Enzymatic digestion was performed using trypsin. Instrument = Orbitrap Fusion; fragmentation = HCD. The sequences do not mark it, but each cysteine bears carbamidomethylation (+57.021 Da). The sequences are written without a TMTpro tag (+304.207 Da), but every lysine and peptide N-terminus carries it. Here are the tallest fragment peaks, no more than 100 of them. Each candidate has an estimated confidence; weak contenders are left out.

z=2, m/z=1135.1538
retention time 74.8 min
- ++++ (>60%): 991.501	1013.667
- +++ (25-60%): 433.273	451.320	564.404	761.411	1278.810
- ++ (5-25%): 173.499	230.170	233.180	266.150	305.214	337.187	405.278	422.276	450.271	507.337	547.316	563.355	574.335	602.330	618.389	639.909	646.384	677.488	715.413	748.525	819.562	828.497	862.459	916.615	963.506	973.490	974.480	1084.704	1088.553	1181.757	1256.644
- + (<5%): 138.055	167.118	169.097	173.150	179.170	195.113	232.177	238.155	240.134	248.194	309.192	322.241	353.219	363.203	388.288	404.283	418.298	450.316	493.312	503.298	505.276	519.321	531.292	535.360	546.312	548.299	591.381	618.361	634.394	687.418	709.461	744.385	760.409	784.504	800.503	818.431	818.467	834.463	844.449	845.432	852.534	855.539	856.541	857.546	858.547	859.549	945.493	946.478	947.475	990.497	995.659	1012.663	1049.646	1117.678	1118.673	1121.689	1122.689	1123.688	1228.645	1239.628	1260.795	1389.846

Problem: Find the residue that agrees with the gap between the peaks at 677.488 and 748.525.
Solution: Between the peaks lies a gap of 71.037, matching alanine (A), for which the residue mass is 71.037.

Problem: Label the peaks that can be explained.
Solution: 451.320 -> y1 +K | 564.404 -> y2 +L | 677.488 -> y3 +L | 748.525 -> y4 +A | 819.562 -> y5 +A | 916.615 -> y6 +P | 1013.667 -> y7 +P | 1084.704 -> y8 +A | 1181.757 -> y9 +P | 591.381 -> y9 2+ | 1278.810 -> y10 +P | 639.909 -> y10 2+ | 433.273 -> b1 +Q | 547.316 -> b2 +N | 646.384 -> b3 +V | 761.411 -> b4 +D | 862.459 -> b5 +T | 991.501 -> b6 +E | 1088.553 -> b7 +P | 1256.644 -> b9 +PA | 1389.846 -> y11-H2O | 744.385 -> b4-NH3 | 844.449 -> b5-H2O | 845.432 -> b5-NH3 | 973.490 -> b6-H2O | 974.480 -> b6-NH3 | 1239.628 -> b9-NH3 | 405.278 -> a1 | 519.321 -> a2 | 618.389 -> a3 | 834.463 -> a5 | 963.506 -> a6 | 1228.645 -> a9 | 167.118 -> internal-PP-CO | 169.097 -> internal-PA | 195.113 -> internal-PP | 240.134 -> internal-PAA | 266.150 -> internal-PPA | 337.187 -> internal-APPA | 353.219 -> internal-PAAL | 363.203 -> internal-PPAP | 450.271 -> internal-PPAAL | 505.276 -> internal-PAPPAA | 531.292 -> internal-PPAPPA | 563.355 -> internal-PPAALL | 305.214 -> whole tag

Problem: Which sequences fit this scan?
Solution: QNVDTEPPAPPAALLK (prob. 99%)

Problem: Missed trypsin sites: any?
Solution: No, none.